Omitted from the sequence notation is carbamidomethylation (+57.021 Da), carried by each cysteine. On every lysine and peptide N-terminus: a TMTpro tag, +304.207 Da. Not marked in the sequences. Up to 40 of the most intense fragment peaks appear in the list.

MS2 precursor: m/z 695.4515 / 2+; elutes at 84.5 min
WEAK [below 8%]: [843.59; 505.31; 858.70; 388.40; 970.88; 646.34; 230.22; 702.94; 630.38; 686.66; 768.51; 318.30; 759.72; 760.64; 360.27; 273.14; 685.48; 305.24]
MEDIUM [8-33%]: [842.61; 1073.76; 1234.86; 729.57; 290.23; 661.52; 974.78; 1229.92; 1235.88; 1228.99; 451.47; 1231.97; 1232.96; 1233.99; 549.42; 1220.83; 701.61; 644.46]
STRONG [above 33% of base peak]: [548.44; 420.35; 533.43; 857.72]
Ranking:
1. DIPVLPK [0.99]
Modifications: only the fixed ones
Elemental formula: C53[13C]14H114N10[15N]4O16
Theoretical neutral mass: 1388.8888 Da
Intensity explained: 63%
Bonds covered: 6 of 6
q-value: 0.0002
Source protein: Mucin-like protein 1 (MUCL1, Q96DR8)
Location: 72-78
Organism: Homo sapiens
Peaks accounted for: 548.44 -> y2 | 420.35 -> b1 | 533.43 -> b2 | 857.72 -> y5 | 842.61 -> b5 | 729.57 -> b4 | 661.52 -> y3 | 451.47 -> y1 | 549.42 -> y2 isotope | 701.61 -> a4 | 644.46 -> y3-17 | 843.59 -> b5 isotope | 505.31 -> a2 | 858.70 -> y5 isotope | 970.88 -> y6 | 630.38 -> b3 | 686.66 -> precursor-18^2+

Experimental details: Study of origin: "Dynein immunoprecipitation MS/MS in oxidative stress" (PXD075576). Species of origin: Homo sapiens. Protein cleavage by trypsin. Run on Orbitrap Eclipse, fragmented with HCD. Fragment m/z values are accurate only to about 0.5.